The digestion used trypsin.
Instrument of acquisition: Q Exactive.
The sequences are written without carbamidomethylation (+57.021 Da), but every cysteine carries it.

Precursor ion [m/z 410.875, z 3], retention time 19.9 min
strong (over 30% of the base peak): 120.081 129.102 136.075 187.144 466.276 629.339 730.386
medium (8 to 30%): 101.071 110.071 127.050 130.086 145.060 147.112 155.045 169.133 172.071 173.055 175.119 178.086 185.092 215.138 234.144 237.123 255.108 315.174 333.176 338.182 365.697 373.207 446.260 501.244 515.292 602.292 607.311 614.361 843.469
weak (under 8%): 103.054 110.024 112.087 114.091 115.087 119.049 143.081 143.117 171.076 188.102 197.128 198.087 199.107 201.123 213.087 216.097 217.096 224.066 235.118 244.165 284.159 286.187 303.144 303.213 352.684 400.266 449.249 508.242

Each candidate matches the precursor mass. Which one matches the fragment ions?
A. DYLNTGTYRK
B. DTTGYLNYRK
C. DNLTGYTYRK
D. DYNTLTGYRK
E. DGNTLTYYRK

(E)

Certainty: very strong, 99%
Peak identities:
R-NH3 immonium: 112.087
y1-H2O+: 129.102
y1-NH3+: 130.086
Y immonium: 136.075
a2+: 145.060
y1+: 147.112
b2-H2O+: 155.045
b2+: 173.055
y2-NH3+: 286.187
y2+: 303.213
y4++: 315.174
y5++: 365.697
y3-NH3+: 449.249
y3+: 466.276
y4+: 629.339
y5+: 730.386
y6+: 843.469